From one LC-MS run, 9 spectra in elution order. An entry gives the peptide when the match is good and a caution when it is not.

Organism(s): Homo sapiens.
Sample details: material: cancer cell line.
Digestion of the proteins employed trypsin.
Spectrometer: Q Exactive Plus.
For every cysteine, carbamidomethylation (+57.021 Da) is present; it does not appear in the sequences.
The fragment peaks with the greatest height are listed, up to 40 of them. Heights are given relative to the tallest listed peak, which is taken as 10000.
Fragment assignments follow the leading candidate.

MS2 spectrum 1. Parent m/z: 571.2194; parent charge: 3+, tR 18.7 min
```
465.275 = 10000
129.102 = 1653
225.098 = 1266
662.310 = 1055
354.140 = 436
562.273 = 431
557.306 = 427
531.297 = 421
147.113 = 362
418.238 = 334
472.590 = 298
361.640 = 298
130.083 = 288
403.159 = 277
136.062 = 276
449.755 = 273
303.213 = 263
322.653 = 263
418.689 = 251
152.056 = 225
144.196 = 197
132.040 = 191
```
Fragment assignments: y1-H2O 129.102, b2 225.098, y5 662.310, b3 354.140, y1 147.113, y3 418.238, b7-H3PO4²⁺ 361.640, y2 303.213, y5-H2O²⁺ 322.653
Peptide candidates:
1. SHES(+79.97)PSDTEEDDRK [65%]
2. SHESPS(+79.97)DTEEDDRK [25%]
The site of the modification is ambiguous.
Protein: Forkhead box protein N3 (FOXN3, O00409)

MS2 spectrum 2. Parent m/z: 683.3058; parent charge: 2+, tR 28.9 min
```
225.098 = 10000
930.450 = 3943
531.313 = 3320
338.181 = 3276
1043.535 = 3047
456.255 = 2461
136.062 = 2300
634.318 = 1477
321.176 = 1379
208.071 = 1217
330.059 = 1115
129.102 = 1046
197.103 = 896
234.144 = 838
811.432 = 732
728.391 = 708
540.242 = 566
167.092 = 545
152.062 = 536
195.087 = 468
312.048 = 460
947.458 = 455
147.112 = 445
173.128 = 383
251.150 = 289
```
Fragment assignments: b2 225.098, y9-H3PO4 930.450, y5 531.313, b3 338.181, y10-H3PO4 1043.535, parent-H3PO4²⁺ 634.318, y3 321.176, y1-H2O 129.102, a2 197.103, y2 234.144, y7-H3PO4 728.391, b5 540.242, b9-H3PO4 947.458, y1 147.112, internal-HI 251.150
Peptide candidates:
1. SHISDQS(+79.97)PLSSK [99%]
Chemical formula: C53H89N16O24P | Theoretical neutral mass: 1364.5973 Da | Precursor error: -0.2 ppm | Protein: Lamina-associated polypeptide 2, isoform alpha (TMPO, P42166) | Residues the ladder does not order: S1-H2, S4-D5, Q6-S7, P8-L9

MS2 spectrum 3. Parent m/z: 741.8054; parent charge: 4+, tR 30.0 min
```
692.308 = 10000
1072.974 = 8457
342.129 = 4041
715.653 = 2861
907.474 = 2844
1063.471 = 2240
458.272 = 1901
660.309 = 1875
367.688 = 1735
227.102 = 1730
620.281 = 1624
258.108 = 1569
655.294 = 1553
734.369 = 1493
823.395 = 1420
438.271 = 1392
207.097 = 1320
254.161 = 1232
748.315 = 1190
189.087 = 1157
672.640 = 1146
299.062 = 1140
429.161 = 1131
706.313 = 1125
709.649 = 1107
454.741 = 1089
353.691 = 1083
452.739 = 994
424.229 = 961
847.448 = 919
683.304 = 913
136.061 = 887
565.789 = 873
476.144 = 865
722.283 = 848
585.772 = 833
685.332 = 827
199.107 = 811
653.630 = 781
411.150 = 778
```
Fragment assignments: b20-H3PO4²⁺ 1072.974, internal-PED 342.129, b7²⁺ 367.688, b7 734.369, b15²⁺ 823.395, y2 207.097, b2 254.161, b20³⁺ 748.315, y2-H2O 189.087, internal-PEDS 429.161, b9²⁺ 452.739, b8²⁺ 424.229, b8 847.448, b11²⁺ 565.789, y7 722.283
Peptide candidates:
1. RPGTQGHLGPEKEEEES(+79.97)DGEPEDSSTS [90%]
Chemical formula: C115H179N34O56P | Theoretical neutral mass: 2963.1942 Da | Precursor error: -0.6 ppm | Protein: DIS3-like exonuclease 2 (DIS3L2, Q8IYB7) | Residues the ladder does not order: R1-P2, G3-H7, P10-E11, K12-E15, E16-E20, P21-S25, T26-S27

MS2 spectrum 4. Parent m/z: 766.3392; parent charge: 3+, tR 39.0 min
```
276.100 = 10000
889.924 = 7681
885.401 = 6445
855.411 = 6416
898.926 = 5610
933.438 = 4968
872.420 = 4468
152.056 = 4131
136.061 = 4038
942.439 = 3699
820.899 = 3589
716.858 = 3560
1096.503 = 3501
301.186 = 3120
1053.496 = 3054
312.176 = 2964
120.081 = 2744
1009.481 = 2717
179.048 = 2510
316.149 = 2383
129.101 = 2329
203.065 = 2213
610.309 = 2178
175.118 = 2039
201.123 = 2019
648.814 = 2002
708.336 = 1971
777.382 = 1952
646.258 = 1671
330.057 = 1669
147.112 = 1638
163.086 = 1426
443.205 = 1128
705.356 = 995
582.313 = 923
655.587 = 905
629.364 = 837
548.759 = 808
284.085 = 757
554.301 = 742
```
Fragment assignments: y17-H3PO4²⁺ 855.411, y18-H3PO4²⁺ 898.926, y8 872.420, y19-H3PO4²⁺ 942.439, y16²⁺ 820.899, y10 1096.503, y2 312.176, y9 1009.481, b3 316.149, b2 203.065, y1 175.118, internal-LS 201.123, y12²⁺ 648.814, y15²⁺ 777.382, y13²⁺ 705.356, y10²⁺ 548.759, y4 554.301
Peptide candidates:
1. SDLSSS(+79.97)SGSLSLSHGSSSLEHR [90%]
Chemical formula: C88H146N29O41P | Theoretical neutral mass: 2295.9969 Da | Precursor error: -0.5 ppm | Protein: Rho guanine nucleotide exchange factor 10 (ARHGEF10, O15013) | Residues the ladder does not order: S1-D2, S4-S6, G8-S9, S11-L12, G15-S18, L19-E20

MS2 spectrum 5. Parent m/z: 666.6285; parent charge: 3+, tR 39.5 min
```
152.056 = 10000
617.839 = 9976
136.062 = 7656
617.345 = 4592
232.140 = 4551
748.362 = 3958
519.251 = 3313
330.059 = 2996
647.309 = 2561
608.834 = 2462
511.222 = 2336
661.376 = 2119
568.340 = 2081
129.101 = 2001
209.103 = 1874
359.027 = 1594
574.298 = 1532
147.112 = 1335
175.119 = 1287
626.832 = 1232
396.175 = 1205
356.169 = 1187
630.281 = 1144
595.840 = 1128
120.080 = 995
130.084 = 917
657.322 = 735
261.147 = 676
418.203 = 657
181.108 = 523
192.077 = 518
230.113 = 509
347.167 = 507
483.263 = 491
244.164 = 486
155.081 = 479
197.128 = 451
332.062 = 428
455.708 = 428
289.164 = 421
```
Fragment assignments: y2 232.140, y7 748.362, y5 519.251, y6 647.309, y1 175.119, b7-H3PO4²⁺ 396.175, y6-NH3 630.281, Imm-F 120.080, y4 418.203, y3 347.167, b2-H3PO4 155.081
Peptide candidates:
1. AT(+79.97)QQQHDFTLTQTADGR [70%]
2. ATQQQHDFT(+79.97)LTQTADGR [30%]
The site of the modification is ambiguous.
Protein: DNA-dependent protein kinase catalytic subunit (PRKDC, P78527)

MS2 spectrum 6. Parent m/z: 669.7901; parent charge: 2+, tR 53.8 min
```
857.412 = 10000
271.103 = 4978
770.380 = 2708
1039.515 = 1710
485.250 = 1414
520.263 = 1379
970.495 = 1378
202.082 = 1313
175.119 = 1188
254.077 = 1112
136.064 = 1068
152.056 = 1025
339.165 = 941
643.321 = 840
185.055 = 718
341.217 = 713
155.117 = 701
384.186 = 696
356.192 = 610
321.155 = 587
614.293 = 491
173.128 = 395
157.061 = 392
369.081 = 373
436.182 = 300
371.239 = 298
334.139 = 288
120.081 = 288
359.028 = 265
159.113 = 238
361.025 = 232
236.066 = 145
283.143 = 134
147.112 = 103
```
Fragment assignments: y7 857.412, b3-H3PO4 271.103, y6 770.380, y9-H3PO4 1039.515, y3 485.250, y9-H3PO4²⁺ 520.263, y8 970.495, b2 202.082, y1 175.119, b2-NH3 185.055, b4-H3PO4 384.186, y2-NH3 321.155, y4 614.293, b3 369.081, internal-GEF 334.139, Imm-F 120.081
Peptide candidates:
1. SNS(+79.97)ISVGEFYR [99%]
Chemical formula: C55H84N15O22P | Theoretical neutral mass: 1337.5653 Da | Precursor error: +0.3 ppm | Protein: Leucine-rich repeat serine/threonine-protein kinase 2 (LRRK2, Q5S007) | Residues the ladder does not order: S1-N2, V6-G7, F9-Y10

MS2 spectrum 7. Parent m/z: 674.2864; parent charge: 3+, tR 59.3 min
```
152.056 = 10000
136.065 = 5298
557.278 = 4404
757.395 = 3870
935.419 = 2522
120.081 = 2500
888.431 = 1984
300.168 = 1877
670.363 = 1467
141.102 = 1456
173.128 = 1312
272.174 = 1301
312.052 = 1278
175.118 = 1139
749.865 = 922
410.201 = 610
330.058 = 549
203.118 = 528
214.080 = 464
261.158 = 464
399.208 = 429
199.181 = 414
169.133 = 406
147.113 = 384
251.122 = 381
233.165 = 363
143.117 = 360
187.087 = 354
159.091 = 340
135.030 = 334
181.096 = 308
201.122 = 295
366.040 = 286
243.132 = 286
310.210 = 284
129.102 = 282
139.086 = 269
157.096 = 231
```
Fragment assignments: y5 557.278, y7 757.395, y8 888.431, y6 670.363, y1 175.118, y14-H3PO4²⁺ 749.865, b3-H3PO4 214.080, y3 399.208
Peptide candidates:
1. SGS(+79.97)LT(+79.97)PTESIMSLGTHSR [35%]
2. S(+79.97)GSLT(+79.97)PTESIMSLGTHSR [20%]
3. SGS(+79.97)LTPTES(+79.97)IMSLGTHSR [15%]
4. SGS(+79.97)LTPT(+79.97)ESIMSLGTHSR [5%]
The site of the modification is ambiguous.

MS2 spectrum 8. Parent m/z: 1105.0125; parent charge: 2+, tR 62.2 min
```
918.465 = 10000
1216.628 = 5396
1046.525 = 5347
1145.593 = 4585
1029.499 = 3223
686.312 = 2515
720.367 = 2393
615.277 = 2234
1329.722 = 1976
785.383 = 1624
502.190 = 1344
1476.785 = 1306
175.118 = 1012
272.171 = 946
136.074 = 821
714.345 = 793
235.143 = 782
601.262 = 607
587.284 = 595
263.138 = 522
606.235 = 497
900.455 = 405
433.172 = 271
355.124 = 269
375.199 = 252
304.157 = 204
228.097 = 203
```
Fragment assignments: y8 918.465, y11 1216.628, y9 1046.525, y10 1145.593, y9-NH3 1029.499, y6 720.367, y12 1329.722, y13 1476.785, y1 175.118, Imm-Y 136.074, a2 235.143, b2 263.138, y8-H2O 900.455, y3 375.199, y2 304.157
Peptide candidates:
1. VYSS(+79.97)SEFLAVQPTPTFAER [40%]
2. VYS(+79.97)SSEFLAVQPTPTFAER [35%]
3. VYSSS(+79.97)EFLAVQPTPTFAER [25%]
The site of the modification is ambiguous.
Protein: Microtubule-associated serine/threonine-protein kinase 3 (MAST3, O60307)

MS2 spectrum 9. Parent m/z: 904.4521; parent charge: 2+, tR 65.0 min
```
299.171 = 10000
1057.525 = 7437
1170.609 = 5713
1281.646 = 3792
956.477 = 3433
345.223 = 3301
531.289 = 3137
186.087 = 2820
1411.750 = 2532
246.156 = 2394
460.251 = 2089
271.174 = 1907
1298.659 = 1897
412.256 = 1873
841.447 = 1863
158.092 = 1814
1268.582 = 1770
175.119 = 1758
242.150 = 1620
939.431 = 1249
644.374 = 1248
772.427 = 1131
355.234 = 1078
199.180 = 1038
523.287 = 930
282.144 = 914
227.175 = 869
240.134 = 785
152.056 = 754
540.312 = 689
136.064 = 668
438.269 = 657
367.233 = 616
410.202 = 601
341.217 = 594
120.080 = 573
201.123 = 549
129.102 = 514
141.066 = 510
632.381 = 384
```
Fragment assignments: b3 299.171, y10-H3PO4 1057.525, y11-H3PO4 1170.609, y9-H3PO4 956.477, y3 345.223, y5 531.289, b2 186.087, y13-H3PO4 1411.750, y2 246.156, y4 460.251, a3 271.174, y12-H3PO4 1298.659, b4 412.256, y8-H3PO4 841.447, a2 158.092, y11 1268.582, y1 175.119, internal-LQ 242.150, y8 939.431, y6 644.374, y7 772.427, internal-LLQ 355.234, internal-LL-CO 199.180, b5-NH3 523.287, b3-NH3 282.144, internal-LL 227.175, b5 540.312
Peptide candidates:
1. NALLQLTDS(+79.97)QIADVAR [99%]
Chemical formula: C73H127N22O29P | Theoretical neutral mass: 1806.8877 Da | Precursor error: +1.1 ppm | Protein: U5 small nuclear ribonucleoprotein 200 kDa helicase (SNRNP200, O75643) | Residues the ladder does not order: N1-A2, L6-D8